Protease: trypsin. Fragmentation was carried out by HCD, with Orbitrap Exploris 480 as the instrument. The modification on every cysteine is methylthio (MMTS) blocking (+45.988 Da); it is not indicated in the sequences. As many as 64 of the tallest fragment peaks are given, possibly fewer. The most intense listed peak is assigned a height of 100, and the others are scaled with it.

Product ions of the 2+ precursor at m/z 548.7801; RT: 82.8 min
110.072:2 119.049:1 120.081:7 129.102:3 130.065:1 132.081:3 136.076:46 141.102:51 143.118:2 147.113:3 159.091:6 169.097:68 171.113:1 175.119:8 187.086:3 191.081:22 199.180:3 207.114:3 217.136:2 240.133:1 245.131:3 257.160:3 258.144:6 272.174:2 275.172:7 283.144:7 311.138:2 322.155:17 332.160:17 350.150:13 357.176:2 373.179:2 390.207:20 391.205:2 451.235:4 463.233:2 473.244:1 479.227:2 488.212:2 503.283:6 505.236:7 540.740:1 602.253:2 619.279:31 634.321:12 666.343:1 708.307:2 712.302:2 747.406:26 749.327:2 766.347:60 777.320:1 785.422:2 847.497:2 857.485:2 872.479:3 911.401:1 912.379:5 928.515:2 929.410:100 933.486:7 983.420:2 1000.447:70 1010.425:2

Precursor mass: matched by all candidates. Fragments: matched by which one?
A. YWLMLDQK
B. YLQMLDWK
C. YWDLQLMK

The answer is YWLMLDQK, option A. How many b and y ions match? 8 for A, 2 for B and 4 for C.

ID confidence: 0.99
Fragment annotation:
y1	147.11
y2	275.17
y4	503.28
y5	634.32
y6	747.41
y7	933.49
b2	350.15
b3	463.23
y1-H2O	129.10
y2-H2O	257.16
y2-NH3	258.14
a2	322.16
LDQ internal	357.18
LMLD internal	473.24
imm. Y	136.08
imm. W	159.09